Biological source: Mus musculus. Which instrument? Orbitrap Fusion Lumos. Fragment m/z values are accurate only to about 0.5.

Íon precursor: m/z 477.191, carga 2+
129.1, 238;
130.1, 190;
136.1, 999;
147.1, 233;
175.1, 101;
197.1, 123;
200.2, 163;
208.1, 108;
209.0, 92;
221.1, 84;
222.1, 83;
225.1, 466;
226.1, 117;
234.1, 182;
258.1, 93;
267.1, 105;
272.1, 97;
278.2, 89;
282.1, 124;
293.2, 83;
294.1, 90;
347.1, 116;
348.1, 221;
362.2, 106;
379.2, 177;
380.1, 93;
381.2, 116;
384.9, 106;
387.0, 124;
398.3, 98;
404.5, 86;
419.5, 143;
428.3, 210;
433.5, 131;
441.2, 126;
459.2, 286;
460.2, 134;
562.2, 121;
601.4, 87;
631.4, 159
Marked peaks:
mz,ion
147.1,y1+
234.1,y2+
562.2,y6+
225.1,b2+
129.1,y1-H2O+
294.1,b3-H3PO4+
381.2,b4-H3PO4+
197.1,a2+
428.3,p-H3PO4++
Candidate: SHS[Phospho]SPGSSK
Probability correct: 60%
Other possibilities: SHSS[Phospho]PGSSK (35%)
The fragments leave the site open.
Neutral mass: 952.367 Da